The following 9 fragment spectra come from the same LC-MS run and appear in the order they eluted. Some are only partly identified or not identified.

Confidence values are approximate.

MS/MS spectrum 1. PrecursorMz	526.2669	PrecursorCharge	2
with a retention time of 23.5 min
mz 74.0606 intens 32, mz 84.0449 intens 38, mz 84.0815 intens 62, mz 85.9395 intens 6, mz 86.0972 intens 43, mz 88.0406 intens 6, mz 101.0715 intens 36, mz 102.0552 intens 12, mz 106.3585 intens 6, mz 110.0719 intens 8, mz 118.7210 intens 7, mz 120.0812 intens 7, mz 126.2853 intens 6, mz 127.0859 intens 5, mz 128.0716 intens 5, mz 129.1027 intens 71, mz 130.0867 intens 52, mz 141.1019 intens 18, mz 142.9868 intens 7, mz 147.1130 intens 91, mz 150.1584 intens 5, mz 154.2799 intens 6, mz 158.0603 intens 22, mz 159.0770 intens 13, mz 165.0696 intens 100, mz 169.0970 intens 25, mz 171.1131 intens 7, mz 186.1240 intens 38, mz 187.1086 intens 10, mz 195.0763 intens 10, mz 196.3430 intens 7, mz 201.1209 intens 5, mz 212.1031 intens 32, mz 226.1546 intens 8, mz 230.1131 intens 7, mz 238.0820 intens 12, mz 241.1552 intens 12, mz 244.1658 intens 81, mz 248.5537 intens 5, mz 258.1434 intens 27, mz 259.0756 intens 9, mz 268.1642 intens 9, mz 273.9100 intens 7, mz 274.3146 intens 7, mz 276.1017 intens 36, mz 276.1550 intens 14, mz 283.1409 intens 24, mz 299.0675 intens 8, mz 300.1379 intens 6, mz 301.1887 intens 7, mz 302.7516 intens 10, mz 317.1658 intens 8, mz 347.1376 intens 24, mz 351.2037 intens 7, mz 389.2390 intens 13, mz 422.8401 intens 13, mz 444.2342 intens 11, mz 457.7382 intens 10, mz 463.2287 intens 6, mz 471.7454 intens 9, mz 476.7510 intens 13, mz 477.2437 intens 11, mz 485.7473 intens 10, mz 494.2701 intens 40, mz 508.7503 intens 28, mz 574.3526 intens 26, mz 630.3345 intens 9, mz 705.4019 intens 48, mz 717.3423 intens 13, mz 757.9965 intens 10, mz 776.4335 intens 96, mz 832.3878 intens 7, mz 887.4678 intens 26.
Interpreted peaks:
y1 147.1130
y2 276.1550
y3 389.2390
y4 574.3526
y5 705.4019
y6 776.4335
b2 276.1017
b3 347.1376
y1-18 129.1027
y1-17 130.0867
y2-18 258.1434
y7-17 887.4678
y7-17^2 444.2342
b2-64 212.1031
b2-17 259.0756
b3-64 283.1409
prec-64^2 494.2701
immonium E-18 84.0449
immonium K-17 84.0815
immonium L/I 86.0972
immonium Q 101.0715
immonium E 102.0552
Peptide: M[+15.9949]QAMK[+57.0215]LEK
Est. probability: 75%
Precursor neutral mass: 1050.519 Da

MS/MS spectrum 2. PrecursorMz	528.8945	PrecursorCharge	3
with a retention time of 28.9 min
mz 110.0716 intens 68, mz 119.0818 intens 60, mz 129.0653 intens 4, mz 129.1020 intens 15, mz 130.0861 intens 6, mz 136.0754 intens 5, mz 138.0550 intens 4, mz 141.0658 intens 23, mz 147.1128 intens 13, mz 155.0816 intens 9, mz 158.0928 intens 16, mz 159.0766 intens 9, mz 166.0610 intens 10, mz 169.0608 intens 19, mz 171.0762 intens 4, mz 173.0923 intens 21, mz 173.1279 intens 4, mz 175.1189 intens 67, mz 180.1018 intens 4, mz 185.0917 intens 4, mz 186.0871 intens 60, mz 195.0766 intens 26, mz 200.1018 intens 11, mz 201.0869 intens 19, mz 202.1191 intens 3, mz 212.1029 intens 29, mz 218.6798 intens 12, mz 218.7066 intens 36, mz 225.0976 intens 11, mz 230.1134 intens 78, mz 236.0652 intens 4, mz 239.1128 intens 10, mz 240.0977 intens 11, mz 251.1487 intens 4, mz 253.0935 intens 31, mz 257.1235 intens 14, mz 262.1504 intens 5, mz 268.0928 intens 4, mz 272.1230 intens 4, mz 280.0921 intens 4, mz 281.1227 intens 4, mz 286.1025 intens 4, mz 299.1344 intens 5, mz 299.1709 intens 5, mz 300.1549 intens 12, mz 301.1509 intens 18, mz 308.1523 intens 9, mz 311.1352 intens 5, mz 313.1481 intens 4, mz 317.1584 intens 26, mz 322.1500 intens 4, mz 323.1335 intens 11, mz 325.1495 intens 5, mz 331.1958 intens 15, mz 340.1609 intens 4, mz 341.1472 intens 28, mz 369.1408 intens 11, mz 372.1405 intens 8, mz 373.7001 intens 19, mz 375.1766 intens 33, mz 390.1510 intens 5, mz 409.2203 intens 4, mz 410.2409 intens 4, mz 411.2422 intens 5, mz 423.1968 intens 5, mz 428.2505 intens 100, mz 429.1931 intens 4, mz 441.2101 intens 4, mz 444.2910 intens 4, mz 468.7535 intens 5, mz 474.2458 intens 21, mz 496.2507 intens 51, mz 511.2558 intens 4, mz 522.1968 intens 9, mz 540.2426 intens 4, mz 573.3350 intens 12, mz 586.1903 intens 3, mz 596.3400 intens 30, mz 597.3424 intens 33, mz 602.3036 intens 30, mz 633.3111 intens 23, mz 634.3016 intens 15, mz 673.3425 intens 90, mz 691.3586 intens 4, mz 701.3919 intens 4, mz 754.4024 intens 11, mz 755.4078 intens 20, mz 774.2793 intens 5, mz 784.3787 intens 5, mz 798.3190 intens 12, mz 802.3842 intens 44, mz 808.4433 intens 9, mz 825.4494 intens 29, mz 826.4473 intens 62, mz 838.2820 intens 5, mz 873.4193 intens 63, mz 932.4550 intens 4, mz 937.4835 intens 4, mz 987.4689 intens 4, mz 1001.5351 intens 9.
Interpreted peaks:
y1 175.1189
y3 409.2203
y4 496.2507
y5 633.3111
y5^2 317.1584
y6^2 373.7001
y8 932.4550
b2 253.0935
b3 390.1510
b7 838.2820
y1-17 158.0928
y5-18^2 308.1523
b3-18 372.1405
b7-64 774.2793
a2 225.0976
internal ADI 300.1549
immonium H 110.0716
immonium Y 136.0754
Peptide: DHHM[+15.9949]DADIHSYAR picked at isotope +1
Est. probability: 99%
Mods: oxidation on M4
Explained intensity: 21%
Bonds covered: 8 of 12
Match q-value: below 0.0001
Precursor neutral mass: 1583.662 Da (M+1 peak)

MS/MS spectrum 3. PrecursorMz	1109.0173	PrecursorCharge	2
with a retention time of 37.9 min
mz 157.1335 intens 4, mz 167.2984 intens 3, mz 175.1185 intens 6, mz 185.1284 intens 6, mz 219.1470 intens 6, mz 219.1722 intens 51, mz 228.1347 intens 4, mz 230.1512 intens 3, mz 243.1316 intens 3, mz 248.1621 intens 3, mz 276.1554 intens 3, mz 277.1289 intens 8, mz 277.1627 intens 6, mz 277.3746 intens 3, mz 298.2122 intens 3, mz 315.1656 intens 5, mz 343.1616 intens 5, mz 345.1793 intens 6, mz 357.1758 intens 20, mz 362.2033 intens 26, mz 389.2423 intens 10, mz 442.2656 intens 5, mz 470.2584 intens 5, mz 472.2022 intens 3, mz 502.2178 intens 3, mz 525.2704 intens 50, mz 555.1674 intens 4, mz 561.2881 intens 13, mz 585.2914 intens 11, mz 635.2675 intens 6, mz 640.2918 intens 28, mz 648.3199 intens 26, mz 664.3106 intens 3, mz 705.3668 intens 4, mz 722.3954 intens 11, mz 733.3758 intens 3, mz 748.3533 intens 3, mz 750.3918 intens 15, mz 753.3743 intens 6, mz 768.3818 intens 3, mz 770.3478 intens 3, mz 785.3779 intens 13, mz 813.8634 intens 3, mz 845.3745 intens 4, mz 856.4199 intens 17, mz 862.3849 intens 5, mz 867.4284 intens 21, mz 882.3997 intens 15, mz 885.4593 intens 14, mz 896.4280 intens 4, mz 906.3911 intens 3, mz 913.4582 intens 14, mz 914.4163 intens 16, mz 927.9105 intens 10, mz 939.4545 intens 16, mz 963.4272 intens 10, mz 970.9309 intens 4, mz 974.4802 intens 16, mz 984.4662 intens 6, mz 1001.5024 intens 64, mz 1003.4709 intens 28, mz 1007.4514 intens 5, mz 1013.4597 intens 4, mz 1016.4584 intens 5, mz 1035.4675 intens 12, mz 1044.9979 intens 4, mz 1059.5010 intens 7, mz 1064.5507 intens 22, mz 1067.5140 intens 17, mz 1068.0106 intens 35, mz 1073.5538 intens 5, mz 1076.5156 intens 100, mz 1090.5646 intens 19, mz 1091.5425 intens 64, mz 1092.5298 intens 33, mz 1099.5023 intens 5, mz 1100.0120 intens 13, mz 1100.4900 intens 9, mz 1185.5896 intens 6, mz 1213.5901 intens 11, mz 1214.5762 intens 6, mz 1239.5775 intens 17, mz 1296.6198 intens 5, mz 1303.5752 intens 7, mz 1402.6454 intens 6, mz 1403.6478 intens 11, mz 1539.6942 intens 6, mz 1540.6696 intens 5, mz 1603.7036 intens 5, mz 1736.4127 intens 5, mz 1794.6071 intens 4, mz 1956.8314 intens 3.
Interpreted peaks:
y2 276.1554
y3 389.2423
y5 561.2881
y6 648.3199
y7 785.3779
y8 856.4199
y9 1003.4709
y11 1303.5752
y13 1603.7036
y17^2 1016.4584
b2 185.1284
b3 298.2122
b7 750.3918
b8 913.4582
b9 1076.5156
b10 1213.5901
b17^2 970.9309
b18^2 1035.4675
y9-64 939.4545
y11-64 1239.5775
y12-64 1402.6454
y13-64 1539.6942
y17-18^2 1007.4514
b7-17 733.3758
b8-17 896.4280
b9-17 1059.5010
b11-64 1296.6198
a2 157.1335
a7 722.3954
a8 885.4593
a10 1185.5896
prec-18^2 1099.5023
prec-17^2 1100.0120
y12-64 13C 1403.6478
Peptide: ALLNNSHYYHM[+15.9949]AHSGDLEK picked at isotope +1
Est. probability: 99%
Mods: oxidation on M11
Explained intensity: 38%
Bonds covered: 14 of 18
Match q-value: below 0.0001
Precursor neutral mass: 2216.020 Da (M+1 peak)

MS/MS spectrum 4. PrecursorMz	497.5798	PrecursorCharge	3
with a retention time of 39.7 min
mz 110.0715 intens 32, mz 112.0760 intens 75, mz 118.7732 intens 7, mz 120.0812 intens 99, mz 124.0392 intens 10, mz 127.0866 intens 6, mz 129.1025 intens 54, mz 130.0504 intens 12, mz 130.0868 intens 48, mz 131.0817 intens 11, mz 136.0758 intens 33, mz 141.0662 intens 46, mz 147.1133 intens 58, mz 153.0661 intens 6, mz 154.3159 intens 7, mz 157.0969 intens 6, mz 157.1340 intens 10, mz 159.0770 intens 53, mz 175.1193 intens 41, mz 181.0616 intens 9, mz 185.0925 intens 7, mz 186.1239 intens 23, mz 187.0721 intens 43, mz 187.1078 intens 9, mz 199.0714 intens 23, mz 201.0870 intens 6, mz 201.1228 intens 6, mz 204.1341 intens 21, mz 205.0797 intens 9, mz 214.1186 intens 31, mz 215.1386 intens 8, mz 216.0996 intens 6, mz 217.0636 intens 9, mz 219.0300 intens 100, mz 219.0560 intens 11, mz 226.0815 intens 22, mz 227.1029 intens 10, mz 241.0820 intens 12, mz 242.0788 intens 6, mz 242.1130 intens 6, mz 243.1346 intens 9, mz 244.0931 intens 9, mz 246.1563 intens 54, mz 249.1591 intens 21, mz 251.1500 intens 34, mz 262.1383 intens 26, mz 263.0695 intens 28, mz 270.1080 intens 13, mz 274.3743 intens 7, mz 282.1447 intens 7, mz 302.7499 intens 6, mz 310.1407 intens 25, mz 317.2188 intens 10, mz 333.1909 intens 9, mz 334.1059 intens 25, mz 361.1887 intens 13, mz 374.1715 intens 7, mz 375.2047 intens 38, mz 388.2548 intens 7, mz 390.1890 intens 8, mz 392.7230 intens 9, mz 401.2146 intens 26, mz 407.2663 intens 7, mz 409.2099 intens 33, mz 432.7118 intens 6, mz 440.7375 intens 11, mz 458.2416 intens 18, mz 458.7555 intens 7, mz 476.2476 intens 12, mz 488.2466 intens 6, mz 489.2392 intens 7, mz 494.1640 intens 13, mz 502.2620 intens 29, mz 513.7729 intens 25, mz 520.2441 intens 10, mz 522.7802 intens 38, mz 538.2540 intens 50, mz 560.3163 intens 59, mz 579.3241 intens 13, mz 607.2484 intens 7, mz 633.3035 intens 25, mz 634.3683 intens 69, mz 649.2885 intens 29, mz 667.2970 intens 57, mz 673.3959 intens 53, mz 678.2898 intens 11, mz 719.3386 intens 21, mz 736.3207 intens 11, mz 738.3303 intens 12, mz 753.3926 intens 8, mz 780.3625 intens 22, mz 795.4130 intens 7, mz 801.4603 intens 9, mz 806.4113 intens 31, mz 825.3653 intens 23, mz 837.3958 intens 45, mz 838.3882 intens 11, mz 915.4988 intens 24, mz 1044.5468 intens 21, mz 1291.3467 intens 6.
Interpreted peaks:
y1 175.1193
y2 246.1563
y3 375.2047
y4 560.3163
y5 673.3959
y6 801.4603
y7 915.4988
y8 1044.5468
y8^2 522.7802
y9^2 579.3241
b2 263.0695
b3 334.1059
y6-17^2 392.7230
y8-18^2 513.7729
b2-64 199.0714
b3-64 270.1080
prec-64^3 476.2476
Peptide: M[+15.9949]DALENQLK[+57.0215]EAR
Est. probability: 75%
Precursor neutral mass: 1489.718 Da

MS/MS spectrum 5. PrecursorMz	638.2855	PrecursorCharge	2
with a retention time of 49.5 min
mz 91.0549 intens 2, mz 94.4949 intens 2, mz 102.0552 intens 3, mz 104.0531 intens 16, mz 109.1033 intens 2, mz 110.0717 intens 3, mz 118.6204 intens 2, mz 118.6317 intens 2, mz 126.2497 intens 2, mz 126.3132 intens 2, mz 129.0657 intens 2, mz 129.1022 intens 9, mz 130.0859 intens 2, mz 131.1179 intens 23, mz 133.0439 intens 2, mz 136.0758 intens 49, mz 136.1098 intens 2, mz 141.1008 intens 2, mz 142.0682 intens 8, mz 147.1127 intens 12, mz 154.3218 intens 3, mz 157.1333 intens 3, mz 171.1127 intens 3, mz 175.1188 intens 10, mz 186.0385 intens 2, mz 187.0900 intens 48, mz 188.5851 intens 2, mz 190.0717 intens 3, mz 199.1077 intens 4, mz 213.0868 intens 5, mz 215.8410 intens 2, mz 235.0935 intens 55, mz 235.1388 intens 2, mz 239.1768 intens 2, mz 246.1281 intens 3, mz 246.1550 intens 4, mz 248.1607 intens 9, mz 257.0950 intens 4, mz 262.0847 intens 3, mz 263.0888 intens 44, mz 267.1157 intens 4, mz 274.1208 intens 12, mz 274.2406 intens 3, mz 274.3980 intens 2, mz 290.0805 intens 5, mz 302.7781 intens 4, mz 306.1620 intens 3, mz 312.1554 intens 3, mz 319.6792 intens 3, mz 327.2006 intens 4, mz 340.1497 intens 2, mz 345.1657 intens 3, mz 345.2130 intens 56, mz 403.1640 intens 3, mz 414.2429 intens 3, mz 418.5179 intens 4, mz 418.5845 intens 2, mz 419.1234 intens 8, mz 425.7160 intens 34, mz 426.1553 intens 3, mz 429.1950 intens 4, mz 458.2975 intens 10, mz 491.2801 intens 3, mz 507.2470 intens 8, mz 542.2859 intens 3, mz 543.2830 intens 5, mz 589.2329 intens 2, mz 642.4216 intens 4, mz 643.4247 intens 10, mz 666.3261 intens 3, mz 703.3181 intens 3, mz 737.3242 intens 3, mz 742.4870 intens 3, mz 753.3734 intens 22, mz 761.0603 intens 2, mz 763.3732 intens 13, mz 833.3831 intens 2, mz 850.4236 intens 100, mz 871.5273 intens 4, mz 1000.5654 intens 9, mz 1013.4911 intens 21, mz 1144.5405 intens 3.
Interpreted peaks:
y1 175.1188
y2 306.1620
y3 491.2801
y4^2 319.6792
y5 753.3734
y6 850.4236
y6^2 425.7160
y7 1013.4911
y7^2 507.2470
y8 1144.5405
b2 263.0888
b3 426.1553
y6-17 833.3831
a2 235.0935
internal PD 213.0868
immonium M 104.0531
immonium Y 136.0758
Peptide: MMYPDFK[+57.0215]MR
Est. probability: 75%
Precursor neutral mass: 1274.556 Da

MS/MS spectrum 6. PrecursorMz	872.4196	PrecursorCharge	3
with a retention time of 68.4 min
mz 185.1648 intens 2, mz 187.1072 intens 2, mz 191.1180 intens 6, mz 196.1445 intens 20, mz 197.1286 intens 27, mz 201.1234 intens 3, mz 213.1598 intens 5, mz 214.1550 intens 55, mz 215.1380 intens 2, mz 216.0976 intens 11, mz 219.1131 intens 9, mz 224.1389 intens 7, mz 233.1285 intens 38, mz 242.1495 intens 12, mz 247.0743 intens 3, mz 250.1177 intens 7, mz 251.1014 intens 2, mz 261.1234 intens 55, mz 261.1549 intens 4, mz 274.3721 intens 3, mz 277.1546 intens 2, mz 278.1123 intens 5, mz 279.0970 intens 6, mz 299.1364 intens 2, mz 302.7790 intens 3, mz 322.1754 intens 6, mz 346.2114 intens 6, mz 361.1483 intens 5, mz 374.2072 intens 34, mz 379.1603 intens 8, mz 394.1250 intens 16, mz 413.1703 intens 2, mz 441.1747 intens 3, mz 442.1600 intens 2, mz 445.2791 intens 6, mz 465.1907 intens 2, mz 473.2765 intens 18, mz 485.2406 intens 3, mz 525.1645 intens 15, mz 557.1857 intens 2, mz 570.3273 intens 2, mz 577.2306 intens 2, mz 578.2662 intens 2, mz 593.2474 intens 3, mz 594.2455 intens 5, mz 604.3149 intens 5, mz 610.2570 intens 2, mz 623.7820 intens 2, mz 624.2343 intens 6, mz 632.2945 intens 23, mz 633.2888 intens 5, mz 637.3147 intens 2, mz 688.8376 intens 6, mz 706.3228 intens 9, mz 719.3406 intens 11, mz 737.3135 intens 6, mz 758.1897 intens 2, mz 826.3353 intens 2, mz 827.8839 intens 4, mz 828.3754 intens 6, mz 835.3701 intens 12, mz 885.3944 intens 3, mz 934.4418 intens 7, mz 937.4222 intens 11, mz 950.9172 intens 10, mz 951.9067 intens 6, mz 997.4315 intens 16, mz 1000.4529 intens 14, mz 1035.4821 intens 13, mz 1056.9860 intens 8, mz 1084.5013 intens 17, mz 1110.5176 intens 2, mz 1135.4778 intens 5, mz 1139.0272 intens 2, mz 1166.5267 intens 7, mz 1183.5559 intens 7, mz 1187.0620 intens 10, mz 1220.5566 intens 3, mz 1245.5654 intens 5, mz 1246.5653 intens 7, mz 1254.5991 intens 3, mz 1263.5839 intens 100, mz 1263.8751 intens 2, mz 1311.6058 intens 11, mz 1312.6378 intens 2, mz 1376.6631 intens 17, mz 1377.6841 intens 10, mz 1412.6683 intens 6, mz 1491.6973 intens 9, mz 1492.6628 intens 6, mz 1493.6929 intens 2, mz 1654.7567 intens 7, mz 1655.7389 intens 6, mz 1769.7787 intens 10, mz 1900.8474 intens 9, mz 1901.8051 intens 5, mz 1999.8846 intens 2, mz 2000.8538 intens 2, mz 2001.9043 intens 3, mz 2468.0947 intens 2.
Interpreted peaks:
y4 578.2662
y5 706.3228
y6 835.3701
y7 934.4418
y8 1035.4821
y9 1166.5267
y10 1263.5839
y10^2 632.2945
y11 1376.6631
y11^2 688.8376
y12 1491.6973
y13 1654.7567
y13^2 827.8839
y14 1769.7787
y14^2 885.3944
y15 1900.8474
y15^2 950.9172
y16 1999.8846
y16^2 1000.4529
y17^2 1056.9860
y19^2 1187.0620
b2 242.1495
b20 2468.0947
y10-18 1245.5654
y10-17 1246.5653
y10-17^2 623.7820
b2-18 224.1389
b3-17 322.1754
b4-17 485.2406
b10-18 1220.5566
a2 214.1550
internal IV-28 185.1648
internal TV 201.1234
internal IV 213.1598
internal PY-28 233.1285
internal MD 247.0743
internal DY-28 251.1014
internal PY 261.1234
internal YI 277.1546
internal DY 279.0970
internal IPY 374.2072
internal DYD 394.1250
internal PYIV 473.2765
internal MDYD 525.1645
internal PYIVM 604.3149
internal PYIVMD 719.3406
Peptide: QIPYIVMDYDIPMTVEQC[+57.0215]RDK picked at isotope +1
Est. probability: 99%
Mods: carbamidomethylation on C18
Explained intensity: 66%
Bonds covered: 16 of 20
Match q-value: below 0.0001
Precursor neutral mass: 2614.237 Da (M+1 peak)

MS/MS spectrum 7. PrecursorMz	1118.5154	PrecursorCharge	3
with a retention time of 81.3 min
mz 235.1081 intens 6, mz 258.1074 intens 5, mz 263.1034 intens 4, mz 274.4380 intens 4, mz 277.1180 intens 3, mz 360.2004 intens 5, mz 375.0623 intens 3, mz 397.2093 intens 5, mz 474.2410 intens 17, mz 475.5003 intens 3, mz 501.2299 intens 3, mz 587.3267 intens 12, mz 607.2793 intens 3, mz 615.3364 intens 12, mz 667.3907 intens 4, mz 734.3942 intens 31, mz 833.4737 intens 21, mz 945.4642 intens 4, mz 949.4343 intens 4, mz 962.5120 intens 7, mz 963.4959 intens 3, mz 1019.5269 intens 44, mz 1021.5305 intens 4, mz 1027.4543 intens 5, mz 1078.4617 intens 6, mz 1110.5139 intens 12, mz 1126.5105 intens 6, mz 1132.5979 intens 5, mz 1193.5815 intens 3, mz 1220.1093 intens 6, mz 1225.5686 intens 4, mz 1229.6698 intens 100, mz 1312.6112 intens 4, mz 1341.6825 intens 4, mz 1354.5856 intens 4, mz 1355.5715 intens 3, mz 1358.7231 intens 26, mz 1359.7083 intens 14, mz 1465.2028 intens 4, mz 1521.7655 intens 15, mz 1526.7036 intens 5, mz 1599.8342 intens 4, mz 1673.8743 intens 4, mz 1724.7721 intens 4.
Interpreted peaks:
y3 360.2004
y4 474.2410
y5 587.3267
y6 734.3942
y7 833.4737
y8 962.5120
y9 1019.5269
y10 1132.5979
y11 1229.6698
y11^2 615.3364
y12 1358.7231
y13 1521.7655
b9 949.4343
b10 1078.4617
b12 1354.5856
y8-17 945.4642
y12-17 1341.6825
internal SF 235.1081
internal EF 277.1180
internal EPIG 397.2093
Peptide: VEGNDSSFLEFEMTGSTYEPIGEVFLNGQR picked at isotope +1
Est. probability: 90%
Mods: none
Explained intensity: 75%
Bonds covered: 14 of 29
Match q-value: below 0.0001
Precursor neutral mass: 3352.524 Da (M+1 peak)

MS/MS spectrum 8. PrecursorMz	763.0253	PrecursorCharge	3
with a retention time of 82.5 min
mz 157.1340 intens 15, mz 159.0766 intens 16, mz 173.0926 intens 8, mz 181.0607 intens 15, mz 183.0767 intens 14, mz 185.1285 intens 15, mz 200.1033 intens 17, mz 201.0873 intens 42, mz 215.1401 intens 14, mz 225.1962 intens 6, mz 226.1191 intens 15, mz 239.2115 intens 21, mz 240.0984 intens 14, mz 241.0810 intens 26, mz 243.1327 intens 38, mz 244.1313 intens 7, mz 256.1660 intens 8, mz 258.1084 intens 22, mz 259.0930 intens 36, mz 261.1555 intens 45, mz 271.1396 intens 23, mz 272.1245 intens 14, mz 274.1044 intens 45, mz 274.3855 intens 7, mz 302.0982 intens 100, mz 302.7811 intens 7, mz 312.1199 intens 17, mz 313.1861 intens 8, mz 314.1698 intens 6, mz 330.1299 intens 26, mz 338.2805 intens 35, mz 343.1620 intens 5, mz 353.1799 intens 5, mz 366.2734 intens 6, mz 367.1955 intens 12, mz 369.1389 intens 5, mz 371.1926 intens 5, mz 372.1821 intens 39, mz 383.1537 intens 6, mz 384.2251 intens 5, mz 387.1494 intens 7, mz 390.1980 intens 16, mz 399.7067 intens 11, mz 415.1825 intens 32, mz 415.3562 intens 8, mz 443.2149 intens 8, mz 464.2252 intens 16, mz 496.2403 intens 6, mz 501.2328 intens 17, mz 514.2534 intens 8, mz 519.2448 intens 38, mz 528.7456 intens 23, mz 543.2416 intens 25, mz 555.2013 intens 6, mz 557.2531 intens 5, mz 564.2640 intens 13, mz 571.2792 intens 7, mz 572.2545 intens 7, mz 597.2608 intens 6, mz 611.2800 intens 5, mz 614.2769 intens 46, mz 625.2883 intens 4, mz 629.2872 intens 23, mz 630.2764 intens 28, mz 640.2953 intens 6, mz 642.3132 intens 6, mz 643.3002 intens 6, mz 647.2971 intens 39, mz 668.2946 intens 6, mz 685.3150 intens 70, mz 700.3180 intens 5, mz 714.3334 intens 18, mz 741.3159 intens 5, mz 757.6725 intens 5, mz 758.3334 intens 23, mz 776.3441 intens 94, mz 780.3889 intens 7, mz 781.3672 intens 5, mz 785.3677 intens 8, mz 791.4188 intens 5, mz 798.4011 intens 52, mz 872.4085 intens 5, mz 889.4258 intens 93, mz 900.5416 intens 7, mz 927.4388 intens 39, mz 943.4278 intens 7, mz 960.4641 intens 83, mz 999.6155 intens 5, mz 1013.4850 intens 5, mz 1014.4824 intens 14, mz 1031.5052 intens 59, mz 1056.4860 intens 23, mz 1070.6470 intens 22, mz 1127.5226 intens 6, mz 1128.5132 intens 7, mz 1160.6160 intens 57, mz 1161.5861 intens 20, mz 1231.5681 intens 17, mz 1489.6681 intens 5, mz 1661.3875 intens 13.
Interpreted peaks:
y2 261.1555
y3 390.1980
y4 519.2448
y5 647.2971
y6 776.3441
y7 889.4258
y8 960.4641
y9 1031.5052
y13 1489.6681
b2 302.0982
b3 415.1825
b4 543.2416
b5 614.2769
b6 685.3150
b7 798.4011
b8 927.4388
b9 1056.4860
b10 1127.5226
y2-17 244.1313
y4-18 501.2328
y5-18 629.2872
y5-17 630.2764
y6-18 758.3334
y9-18 1013.4850
y9-17 1014.4824
b6-17 668.2946
b7-18 780.3889
b7-17 781.3672
a2 274.1044
internal AL-28 157.1340
internal EA-28 173.0926
internal EA-18 183.0767
internal AL 185.1285
internal QA 200.1033
internal EA 201.0873
internal LE-28 215.1401
internal EQ-18 240.0984
internal EE-18 241.0810
internal LE 243.1327
internal AAL 256.1660
internal EQ 258.1084
internal EE 259.0930
internal QAA 271.1396
internal AEA 272.1245
internal EEA-18 312.1199
internal LQA 313.1861
internal ALE 314.1698
internal EEA 330.1299
internal AEAA 343.1620
internal LEQ-18 353.1799
internal EQE-18 369.1389
internal LEQ 371.1926
internal LQAA 384.2251
internal EQE 387.1494
internal ALEE 443.2149
Peptide: DE[+57.0215]LQAALEEAEAALEQEENK
Est. probability: 60%
Alternatives: D[+57.0215]ELQAALEEAEAALEQEENK (confidence 15%)
Localization is not certain.
Precursor neutral mass: 2286.054 Da

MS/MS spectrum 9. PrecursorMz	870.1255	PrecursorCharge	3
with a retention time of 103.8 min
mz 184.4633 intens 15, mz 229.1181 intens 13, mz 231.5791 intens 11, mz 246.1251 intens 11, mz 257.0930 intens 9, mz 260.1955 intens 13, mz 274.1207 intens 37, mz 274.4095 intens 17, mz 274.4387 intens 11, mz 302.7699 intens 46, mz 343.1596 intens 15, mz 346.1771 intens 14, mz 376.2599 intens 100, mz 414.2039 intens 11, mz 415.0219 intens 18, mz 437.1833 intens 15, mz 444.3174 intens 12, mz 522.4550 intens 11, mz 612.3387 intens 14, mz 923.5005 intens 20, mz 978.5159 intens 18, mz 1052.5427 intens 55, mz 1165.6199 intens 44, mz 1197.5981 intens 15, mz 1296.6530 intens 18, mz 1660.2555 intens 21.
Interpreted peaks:
y2 260.1955
y4 444.3174
y8 923.5005
y9 1052.5427
y10 1165.6199
y11 1296.6530
b2 229.1181
b3 343.1596
b6 612.3387
b12 1197.5981
internal AMYA 437.1833
Peptide: VENVGLTAINDALMIENAMYAILK picked at isotope +2
Est. probability: 90%
Mods: none
Explained intensity: 40%
Bonds covered: 10 of 23
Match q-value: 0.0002
Precursor neutral mass: 2607.355 Da (M+2 peak)

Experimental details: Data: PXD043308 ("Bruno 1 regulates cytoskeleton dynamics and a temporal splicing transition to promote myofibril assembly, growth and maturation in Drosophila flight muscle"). organism=Drosophila melanogaster. Enzyme used for proteolysis: trypsin. The peptide ions were fragmented by HCD; the mass spectrometer was Q Exactive HF.